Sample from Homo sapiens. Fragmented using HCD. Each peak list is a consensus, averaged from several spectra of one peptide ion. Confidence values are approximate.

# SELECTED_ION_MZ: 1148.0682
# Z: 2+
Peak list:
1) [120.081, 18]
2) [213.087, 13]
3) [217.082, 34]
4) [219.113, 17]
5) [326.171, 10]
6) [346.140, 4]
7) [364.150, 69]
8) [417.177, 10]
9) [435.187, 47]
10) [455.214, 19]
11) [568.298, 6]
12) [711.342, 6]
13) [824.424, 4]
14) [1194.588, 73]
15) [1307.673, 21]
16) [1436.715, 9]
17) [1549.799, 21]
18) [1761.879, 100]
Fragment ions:
- 711.342: y_6
- 824.424: y_7 +L
- 1194.588: y_10 +PSW
- 1307.673: y_11 +L
- 1436.715: y_12 +E
- 1549.799: y_13 +L
- 1761.879: y_15 +PD
- 217.082: b_2 +SE
- 364.150: b_3 +F
- 435.187: b_4 +A
- 346.140: b_3-H2O
- 417.177: b_4-H2O
- 213.087: int. PD
- 219.113: int. FA
- 326.171: int. PDL
- 455.214: int. PDLE
- 568.298: int. PDLEL
- 120.081: F immonium
What it could be: {"SEFAVPDLELPSWLTTGNYR": 0.99}
Modified residues: none | Chemical formula: C105H155N25O33 | Explained intensity: 100% | Order not fixed by the main ion series: S1-E2, P6-D7, P11-W13, T15-R20